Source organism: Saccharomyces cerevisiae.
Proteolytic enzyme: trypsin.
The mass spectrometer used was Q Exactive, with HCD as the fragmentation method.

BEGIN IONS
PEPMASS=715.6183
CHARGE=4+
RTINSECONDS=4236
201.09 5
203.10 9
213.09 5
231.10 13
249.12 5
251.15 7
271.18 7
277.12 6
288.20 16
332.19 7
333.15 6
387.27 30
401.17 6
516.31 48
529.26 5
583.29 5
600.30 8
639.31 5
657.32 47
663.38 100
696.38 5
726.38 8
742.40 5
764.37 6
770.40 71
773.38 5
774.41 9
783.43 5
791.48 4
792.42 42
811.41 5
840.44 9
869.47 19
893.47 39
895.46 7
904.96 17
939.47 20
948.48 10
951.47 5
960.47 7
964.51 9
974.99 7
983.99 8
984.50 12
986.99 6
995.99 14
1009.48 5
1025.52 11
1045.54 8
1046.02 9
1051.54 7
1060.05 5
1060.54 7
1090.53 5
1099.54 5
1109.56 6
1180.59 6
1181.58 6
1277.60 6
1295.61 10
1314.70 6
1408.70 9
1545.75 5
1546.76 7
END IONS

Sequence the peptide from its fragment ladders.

The precursor is at m/z 715.6183, its charge is 4+, and its neutral mass is 2858.444 Da.

y ladder (C-terminus first), start = water + proton (19.018):
y2 288.20: +269.18 = a gap (could be L/I + R, in either order)
y3 387.27: +99.07 = V
y4 516.31: +129.04 = E
y5 663.38: +147.07 = F
y6 792.42: +129.04 = E
y7 893.47: +101.05 = T
y8 964.51: +71.04 = A
y9 1051.54: +87.03 = S
y10 1180.59: +129.05 = E
y11 1295.61: +115.02 = D
y12 1408.70: +113.09 = L/I
y13 1545.75: +137.05 = H
How far from the last y ion to MH+? 1313.70 = residues left unassigned

From the N-terminus, the b series, with one proton (1.007) as its origin:
b ion 271.18: +270.17 = residues left unassigned
b ion 529.26: +258.08 = perhaps E + E
b ion 600.30: +71.04 = A
b ion 657.32: +57.02 = G
b ion 770.40: +113.08 = L/I
b ion 869.47: +99.07 = V
b ion 1314.70: +445.23 = residues left unassigned

Partial sequence: [gap 270.17][gap 258.08]AGLV[gap 445.23]HLDESATEFEV[gap 269.18]. Leu and Ile weigh the same, so both are written L.

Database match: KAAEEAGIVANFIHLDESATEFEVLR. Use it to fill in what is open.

Gap 270.17 -> KAA (270.169)
Gap 258.08 -> EE (258.085)
Gap 445.23 -> ANFI (445.233)
Gap 269.18 -> LR (269.185)
Total: 2858.445 Da calculated, 2858.444 Da from the precursor.

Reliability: very strong
Identified fragments:
| m/z | ion |
|---|---|
| 201.09 | int AE |
| 203.10 | int TE-28 |
| 213.09 | int TE-18 |
| 231.10 | int TE |
| 249.12 | int EF-28 |
| 251.15 | int IH |
| 271.18 | b3 |
| 277.12 | int EF |
| 288.20 | y2 |
| 332.19 | y5^2 |
| 333.15 | int ANF |
| 387.27 | y3 |
| 401.17 | int AAEE |
| 516.31 | y4 |
| 529.26 | b5 |
| 600.30 | b6 |
| 639.31 | b7-18 |
| 657.32 | b7 |
| 663.38 | y5 |
| 726.38 | b14^2 |
| 742.40 | a8 |
| 764.37 | y13-18^2 |
| 770.40 | b8 |
| 773.38 | y13^2 |
| 774.41 | y6-18 |
| 792.42 | y6 |
| 840.44 | b16^2 |
| 869.47 | b9 |
| 893.47 | y7 |
| 904.96 | b17^2 |
| 939.47 | b18-18^2 |
| 948.48 | b18^2 |
| 951.47 | y16-18^2 |
| 960.47 | y16^2 |
| 964.51 | y8 |
| 974.99 | b19-18^2 |
| 983.99 | b19^2 |
| 984.50 | b19^2 isotope |
| 986.99 | y17-18^2 |
| 995.99 | y17^2 |
| 1025.52 | b20-18^2 |
| 1045.54 | y18^2 |
| 1051.54 | y9 |
| 1090.53 | b21-17^2 |
| 1180.59 | y10 |
| 1277.60 | y11-18 |
| 1295.61 | y11 |
| 1314.70 | b13 |
| 1408.70 | y12 |
| 1545.75 | y13 |
| 1546.76 | y13 isotope |